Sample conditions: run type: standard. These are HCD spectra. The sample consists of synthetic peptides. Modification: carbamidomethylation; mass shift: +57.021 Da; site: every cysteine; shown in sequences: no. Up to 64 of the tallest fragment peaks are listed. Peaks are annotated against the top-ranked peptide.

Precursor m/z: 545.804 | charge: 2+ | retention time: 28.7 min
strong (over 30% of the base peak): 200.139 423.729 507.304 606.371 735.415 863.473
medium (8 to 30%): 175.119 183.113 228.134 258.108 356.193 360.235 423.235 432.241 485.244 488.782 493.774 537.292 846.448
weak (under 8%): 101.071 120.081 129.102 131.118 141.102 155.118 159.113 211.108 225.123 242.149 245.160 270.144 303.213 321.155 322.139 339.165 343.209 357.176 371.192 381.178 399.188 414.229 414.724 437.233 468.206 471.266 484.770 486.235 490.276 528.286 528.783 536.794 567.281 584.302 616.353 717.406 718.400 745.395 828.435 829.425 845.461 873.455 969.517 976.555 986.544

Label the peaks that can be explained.
863.47 [y7+]; 200.14 [a2+]; 735.42 [y6+]; 507.30 [y4+]; 606.37 [y5+]; 423.73 [y7-NH3++]; 228.13 [b2+]; 423.24 [y7-H2O++]; 846.45 [y7-NH3+]; 356.19 [b3+]; 488.78 [y8++]; 175.12 [y1+]; 360.24 [y3+]; 432.24 [y7++]; 537.29 [p-NH3++]; 258.11 [int QE]; 717.41 [y6-H2O+]; 845.46 [y7-H2O+]; 339.17 [b3-NH3+]; 242.15 [int LQ]; 101.07 [Q immonium]; 211.11 [b2-NH3+]; 357.18 [int QEV]; 536.79 [p-H2O++]; 468.21 [b4-NH3+]; 490.28 [y4-NH3+]; 120.08 [F immonium]; 371.19 [int LQE]; 303.21 [y2+]; 584.30 [b5+]; 567.28 [b5-NH3+]; 976.56 [y8+]; 343.21 [y3-NH3+]

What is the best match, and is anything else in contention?
NLQEVFGKR
Estimated confidence: confident

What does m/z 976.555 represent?
At m/z 976.555 the ion is y8+, which denotes the last 8 residues (LQEVFGKR), charge 1+.